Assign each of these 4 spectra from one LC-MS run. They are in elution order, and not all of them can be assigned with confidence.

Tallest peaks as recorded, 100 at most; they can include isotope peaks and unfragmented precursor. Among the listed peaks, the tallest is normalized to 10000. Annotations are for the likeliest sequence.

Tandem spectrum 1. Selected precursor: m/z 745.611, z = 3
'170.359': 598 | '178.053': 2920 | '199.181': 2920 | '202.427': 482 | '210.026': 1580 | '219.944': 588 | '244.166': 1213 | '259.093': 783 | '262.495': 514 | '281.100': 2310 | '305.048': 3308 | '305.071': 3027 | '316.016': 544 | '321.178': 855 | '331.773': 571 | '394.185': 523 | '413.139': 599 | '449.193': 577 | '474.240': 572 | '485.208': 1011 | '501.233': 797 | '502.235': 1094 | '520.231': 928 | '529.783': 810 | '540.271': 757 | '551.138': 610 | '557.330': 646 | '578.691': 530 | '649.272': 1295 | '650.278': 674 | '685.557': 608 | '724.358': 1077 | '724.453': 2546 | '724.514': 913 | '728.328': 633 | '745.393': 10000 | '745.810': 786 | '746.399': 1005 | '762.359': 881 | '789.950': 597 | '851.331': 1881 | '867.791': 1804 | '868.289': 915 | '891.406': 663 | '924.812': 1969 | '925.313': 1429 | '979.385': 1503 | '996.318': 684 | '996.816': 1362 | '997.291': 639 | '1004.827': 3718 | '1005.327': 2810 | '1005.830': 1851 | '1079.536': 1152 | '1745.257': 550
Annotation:
449.193: y3
520.231: y4
649.272: y5
851.331: y7
979.385: y8
867.791: y15^2
924.812: y16^2
1004.827: y17^2
996.318: y17-NH3^2
199.181: a2
650.278: y5+i
868.289: y15^2+i
925.313: y16^2+i
996.816: y17-NH3^2+i
1005.327: y17^2+i
1005.830: y17^2+2i
Sequence: LLC(cam)NGDNDC(cam)GDQSDEANC(cam)R with a sodium ion in place of a proton (+21.982 Da); the site is not settled
How sure: low, 40%
Not ruled out: none

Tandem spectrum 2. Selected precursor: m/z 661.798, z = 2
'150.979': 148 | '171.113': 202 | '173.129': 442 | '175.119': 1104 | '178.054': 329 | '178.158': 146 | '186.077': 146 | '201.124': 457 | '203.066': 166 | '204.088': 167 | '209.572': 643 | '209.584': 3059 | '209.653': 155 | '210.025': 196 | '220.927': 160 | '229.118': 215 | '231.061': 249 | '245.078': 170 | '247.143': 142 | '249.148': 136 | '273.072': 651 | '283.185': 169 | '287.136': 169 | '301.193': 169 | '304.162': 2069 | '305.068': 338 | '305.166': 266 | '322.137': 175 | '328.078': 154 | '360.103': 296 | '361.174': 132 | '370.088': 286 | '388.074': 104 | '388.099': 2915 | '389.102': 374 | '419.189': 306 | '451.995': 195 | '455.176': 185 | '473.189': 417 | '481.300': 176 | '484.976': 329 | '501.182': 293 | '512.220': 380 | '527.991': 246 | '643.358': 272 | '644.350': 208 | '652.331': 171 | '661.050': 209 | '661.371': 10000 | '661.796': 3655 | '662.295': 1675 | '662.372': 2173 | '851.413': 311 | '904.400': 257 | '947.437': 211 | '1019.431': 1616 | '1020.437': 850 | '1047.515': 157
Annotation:
175.119: y1
304.162: y2
171.113: b2
322.137: b3
419.189: b4
904.400: b8
1019.431: b9
287.136: y2-NH3
661.796: precursor^2
360.103: internal-EDD
473.189: internal-LEDD
305.166: y2+i
662.295: precursor^2+i
1020.437: b9+i
Sequence: AVEPQLEDDER, carrying a sodium ion in place of a proton (+21.982 Da) at an undetermined site
How sure: high, 90%
Not ruled out: none

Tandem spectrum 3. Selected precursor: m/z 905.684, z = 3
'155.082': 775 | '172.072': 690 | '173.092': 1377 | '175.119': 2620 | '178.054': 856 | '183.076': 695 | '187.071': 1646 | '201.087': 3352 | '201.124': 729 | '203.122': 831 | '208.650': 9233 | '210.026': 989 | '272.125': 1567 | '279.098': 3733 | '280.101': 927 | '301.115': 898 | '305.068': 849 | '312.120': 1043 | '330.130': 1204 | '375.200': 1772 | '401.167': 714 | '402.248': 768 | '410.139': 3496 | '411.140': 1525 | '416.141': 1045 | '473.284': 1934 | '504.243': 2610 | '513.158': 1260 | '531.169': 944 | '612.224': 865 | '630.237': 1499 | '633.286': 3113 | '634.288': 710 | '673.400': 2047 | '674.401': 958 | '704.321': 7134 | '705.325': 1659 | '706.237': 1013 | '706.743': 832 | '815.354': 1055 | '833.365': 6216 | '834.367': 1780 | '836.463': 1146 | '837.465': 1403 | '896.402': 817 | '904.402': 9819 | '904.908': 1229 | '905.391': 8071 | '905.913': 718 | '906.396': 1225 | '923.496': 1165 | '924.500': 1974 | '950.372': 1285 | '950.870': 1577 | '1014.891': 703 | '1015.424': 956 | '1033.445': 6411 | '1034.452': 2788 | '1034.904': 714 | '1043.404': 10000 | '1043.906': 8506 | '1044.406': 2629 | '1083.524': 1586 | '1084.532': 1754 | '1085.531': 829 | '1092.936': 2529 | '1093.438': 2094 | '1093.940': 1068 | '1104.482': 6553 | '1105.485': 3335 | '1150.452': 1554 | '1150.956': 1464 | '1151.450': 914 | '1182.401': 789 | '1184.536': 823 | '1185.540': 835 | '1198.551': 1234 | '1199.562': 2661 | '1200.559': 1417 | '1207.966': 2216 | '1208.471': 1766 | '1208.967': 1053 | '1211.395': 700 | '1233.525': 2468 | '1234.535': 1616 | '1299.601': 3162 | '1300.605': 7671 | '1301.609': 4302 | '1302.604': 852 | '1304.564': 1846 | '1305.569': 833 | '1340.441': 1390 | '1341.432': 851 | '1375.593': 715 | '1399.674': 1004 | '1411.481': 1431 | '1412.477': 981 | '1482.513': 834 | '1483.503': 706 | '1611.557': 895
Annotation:
175.119: y1
375.200: y3
504.243: y4
633.286: y5
704.321: y6
833.365: y7
1033.445: y9
1104.482: y10
1233.525: y11
1304.564: y12
1375.593: y13
950.372: y17^2
1014.891: y18^2
1043.404: y19^2
1092.936: y20^2
1150.452: y21^2
1207.966: y22^2
172.072: b3
301.115: b4
416.141: b5
531.169: b6
630.237: b7
1211.395: b12
1340.441: b13
1411.481: b14
1482.513: b15
1611.557: b16
815.354: y7-H2O
513.158: b6-H2O
612.224: b7-H2O
173.092: internal-EA-CO
183.076: internal-EA-H2O
187.071: internal-GE
201.087: internal-EA
272.125: internal-DVG
330.130: internal-DDV
401.167: internal-DVGE
634.288: y5+i
705.325: y6+i
834.367: y7+i
950.870: y17^2+i
1034.452: y9+i
1043.906: y19^2+i
1044.406: y19^2+2i
1093.438: y20^2+i
1093.940: y20^2+2i
1105.485: y10+i
1150.956: y21^2+i
1151.450: y21^2+2i
1208.471: y22^2+i
1208.967: y22^2+2i
1234.535: y11+i
1305.569: y12+i
1412.477: b14+i
Sequence: GGGEDDVGEEDEEAAEAEAEAEEAER with a sodium ion in place of a proton (+21.982 Da); the site is not settled
How sure: high, 90%
Not ruled out: none

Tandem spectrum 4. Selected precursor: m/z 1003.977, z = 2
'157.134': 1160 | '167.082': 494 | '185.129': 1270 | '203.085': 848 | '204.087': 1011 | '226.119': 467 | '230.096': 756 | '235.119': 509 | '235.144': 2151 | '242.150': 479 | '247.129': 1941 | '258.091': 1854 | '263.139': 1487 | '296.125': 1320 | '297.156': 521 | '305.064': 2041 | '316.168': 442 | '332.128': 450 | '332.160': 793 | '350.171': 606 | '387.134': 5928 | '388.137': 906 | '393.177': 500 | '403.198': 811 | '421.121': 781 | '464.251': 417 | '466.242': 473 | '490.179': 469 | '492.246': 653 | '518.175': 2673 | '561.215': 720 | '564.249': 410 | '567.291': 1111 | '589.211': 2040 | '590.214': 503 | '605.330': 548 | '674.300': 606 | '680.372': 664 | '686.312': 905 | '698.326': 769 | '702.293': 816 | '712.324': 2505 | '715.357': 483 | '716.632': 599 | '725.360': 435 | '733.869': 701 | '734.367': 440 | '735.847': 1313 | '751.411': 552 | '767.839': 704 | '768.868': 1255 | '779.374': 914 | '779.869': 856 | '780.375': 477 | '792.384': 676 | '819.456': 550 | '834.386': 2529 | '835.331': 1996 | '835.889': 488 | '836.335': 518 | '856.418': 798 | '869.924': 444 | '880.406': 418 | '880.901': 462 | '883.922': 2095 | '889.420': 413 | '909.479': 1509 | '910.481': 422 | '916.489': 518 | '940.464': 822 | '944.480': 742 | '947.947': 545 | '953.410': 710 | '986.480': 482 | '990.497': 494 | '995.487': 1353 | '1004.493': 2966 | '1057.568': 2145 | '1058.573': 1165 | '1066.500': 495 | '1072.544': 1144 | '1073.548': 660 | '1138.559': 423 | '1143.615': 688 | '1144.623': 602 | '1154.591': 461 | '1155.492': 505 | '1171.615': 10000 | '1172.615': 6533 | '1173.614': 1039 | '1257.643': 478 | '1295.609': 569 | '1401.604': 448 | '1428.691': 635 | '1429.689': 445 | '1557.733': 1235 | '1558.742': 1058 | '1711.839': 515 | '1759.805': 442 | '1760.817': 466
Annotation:
247.129: y2
835.331: y7
1401.604: y12
263.139: b2
350.171: b3
492.246: b5
605.330: b6
944.480: b9
1057.568: b10
1171.615: b11
1428.691: b13
1557.733: b14
779.374: b14^2
1759.805: b16
880.406: b16^2
332.160: b3-H2O
403.198: b4-H2O
1154.591: b11-NH3
835.889: b15-H2O^2
235.144: a2
464.251: a5
916.489: a9
1143.615: a11
316.168: internal-MAL
332.128: internal-EMA
387.134: internal-PC(cam)E
393.177: internal-YSAA
421.121: internal-C(cam)EM
466.242: internal-THLN
518.175: internal-PC(cam)EM
589.211: internal-PC(cam)EMA
702.293: internal-PC(cam)EMAL
388.137: internal-PC(cam)E+i
590.214: internal-PC(cam)EMA+i
779.869: b14^2+i
780.375: b14^2+2i
836.335: y7+i
880.901: b16^2+i
1058.573: b10+i
1144.623: a11+i
1172.615: b11+i
1173.614: b11+2i
1429.689: b13+i
1558.742: b14+i
1760.817: b16+i
Sequence: VYSAALTTHLNPC(cam)EMALD via the M+1 peak
How sure: very high, 99%
Not ruled out: none

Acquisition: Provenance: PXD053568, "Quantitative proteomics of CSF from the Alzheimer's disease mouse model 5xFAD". Sample from Mus musculus. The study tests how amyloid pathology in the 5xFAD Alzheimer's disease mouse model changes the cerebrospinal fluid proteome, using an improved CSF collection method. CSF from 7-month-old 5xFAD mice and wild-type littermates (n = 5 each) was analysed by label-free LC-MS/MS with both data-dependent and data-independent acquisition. Conditions of this sample: material: cerebrospinal fluid. The proteins were cleaved with trypsin. Spectra from Q Exactive HF, fragmentation method HCD.